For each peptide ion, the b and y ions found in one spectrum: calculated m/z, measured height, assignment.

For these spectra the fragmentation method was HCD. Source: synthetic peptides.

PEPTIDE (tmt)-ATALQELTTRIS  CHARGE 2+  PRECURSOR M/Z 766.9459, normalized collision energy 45
219.134 6 y2
301.207 55 b1
375.235 8 y3
402.255 51 b2
473.292 100 b3
476.283 10 y4
577.330 7 y5
586.376 84 b4
657.883 7 b10 2+
690.414 18 y6
714.435 46 b5
819.457 5 y7
843.477 54 b6
947.516 5 y8
956.561 10 b7
1057.609 4 b8
1060.600 5 y9
1131.637 8 y10
1232.684 5 y11

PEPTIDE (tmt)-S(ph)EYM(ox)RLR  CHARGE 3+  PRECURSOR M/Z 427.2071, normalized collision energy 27
175.119 42 y1
222.656 12 y3 2+
288.203 19 y2
296.173 19 y4 2+
377.705 100 y5 2+
397.169 26 b1
442.226 37 y6 2+
496.709 17 b5 2+
526.211 24 b2
553.251 12 b6 2+
689.274 9 b3

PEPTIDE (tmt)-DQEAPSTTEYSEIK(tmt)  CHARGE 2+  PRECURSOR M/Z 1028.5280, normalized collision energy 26
345.197 31 b1
376.276 49 y1
473.256 14 b2
489.360 29 y2
602.298 53 b3
618.402 7 y3
673.335 100 b4
705.434 14 y4
770.388 4 b5
857.420 5 b6
868.498 16 y5
958.468 8 b7
997.540 8 y6
1059.516 4 b8
1098.588 7 y7
1188.558 11 b9
1199.636 4 y8
1351.621 3 b10
1383.720 32 y10
1454.758 11 y11
1567.696 6 b12
1680.780 3 b13

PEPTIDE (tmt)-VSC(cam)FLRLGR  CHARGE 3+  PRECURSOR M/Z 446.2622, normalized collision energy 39
175.119 100 y1
232.140 11 y2
307.708 3 y5 2+
329.239 12 b1
345.224 23 y3
381.243 3 y6 2+
416.271 19 b2
461.258 4 y7 2+
496.781 6 b6 2+
501.326 2 y4
504.774 15 y8 2+
576.301 26 b3
581.834 3 b8 2+
723.370 10 b4
836.454 2 b5
1008.541 1 y8

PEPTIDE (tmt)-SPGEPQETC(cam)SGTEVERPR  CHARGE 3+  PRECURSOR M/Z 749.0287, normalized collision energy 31
175.119 8 y1
214.640 42 y3 2+
272.172 19 y2
279.161 2 y4 2+
317.202 42 b1
328.696 20 y5 2+
393.217 3 y6 2+
428.273 8 y3
443.741 2 y7 2+
471.276 5 b3
472.251 6 y8 2+
515.767 7 y9 2+
557.315 2 y4
595.783 6 y10 2+
600.319 100 b4
646.307 37 y11 2+
656.384 3 y5
697.372 2 b5
710.828 4 y12 2+
774.857 1 y13 2+
785.426 3 y6
823.384 85 y14 2+
825.430 13 b6
886.474 2 y7
887.905 2 y15 2+
916.416 4 y16 2+
943.496 6 y8
954.473 20 b7
964.942 74 y17 2+
987.457 21 b16 2+
1030.528 7 y9
1035.984 10 b17 2+
1055.521 7 b8
1190.558 5 y10
1215.551 4 b9
1291.606 5 y11
1302.583 2 b10
1420.649 1 y12
1589.695 4 b13
1817.806 7 b15

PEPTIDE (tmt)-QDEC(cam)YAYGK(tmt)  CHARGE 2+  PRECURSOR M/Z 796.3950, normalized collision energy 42
358.229 46 b1
376.276 32 y1
433.297 66 y2
473.256 100 b2
596.361 50 y3
602.298 38 b3
667.398 31 y4
762.329 50 b4
830.461 12 y5
925.392 36 b5
990.492 7 y6
996.429 30 b6
1119.534 7 y7
1159.493 8 b7
1216.514 3 b8

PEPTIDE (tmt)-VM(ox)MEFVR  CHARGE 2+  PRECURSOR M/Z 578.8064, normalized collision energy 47
175.119 100 y1
274.187 9 y2
329.239 39 b1
421.256 29 y3
476.274 11 b2
550.298 7 y4
607.315 6 b3
681.339 10 y5
736.357 6 b4
883.426 1 b5